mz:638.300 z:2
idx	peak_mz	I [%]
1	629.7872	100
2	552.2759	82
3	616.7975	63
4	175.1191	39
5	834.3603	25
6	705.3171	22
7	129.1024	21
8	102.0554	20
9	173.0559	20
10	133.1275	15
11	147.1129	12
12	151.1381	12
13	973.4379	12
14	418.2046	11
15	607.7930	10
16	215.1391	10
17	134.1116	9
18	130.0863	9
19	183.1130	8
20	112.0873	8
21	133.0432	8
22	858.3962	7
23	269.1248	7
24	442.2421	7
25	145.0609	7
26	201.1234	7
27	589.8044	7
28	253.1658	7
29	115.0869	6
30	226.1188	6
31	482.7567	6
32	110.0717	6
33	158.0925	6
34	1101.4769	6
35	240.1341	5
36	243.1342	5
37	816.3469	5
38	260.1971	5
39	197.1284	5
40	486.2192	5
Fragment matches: y1 = 175.1191 | y3 = 418.2046 | y6 = 705.3171 | y7 = 834.3603 | y9^2 = 552.2759 | b1 = 173.0559 | b3 = 442.2421 | b7 = 858.3962 | b9 = 1101.4769 | y1-NH3 = 158.0925 | y7-H2O = 816.3469 | y8-NH3 = 973.4379 | a1 = 145.0609 | precursor-NH3^2 = 629.7872 | E immonium = 102.0554 | R-NH3 immonium = 112.0873
Best match: (+43.01)-ELREGTENER
Confidence in the match: 0.99
Elemental formula: C49H82N18O22
Explained intensity: 60%
Protein: Stromal interaction molecule 1 (STIM1, Q13586)
Residues: 302-311
Precursor neutral mass: 1274.585 Da
Residues whose order the peaks leave open: L2-R3, G5-E7, N8-E9

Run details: The material is from Homo sapiens. Sample conditions: material: T lymphocyte nuclei; extract: TiO2 phosphopeptide enrichment; silac mix: resting vs IL-2 stimulated 5 min. Digestion enzyme: trypsin. Peptide fragmentation: HCD.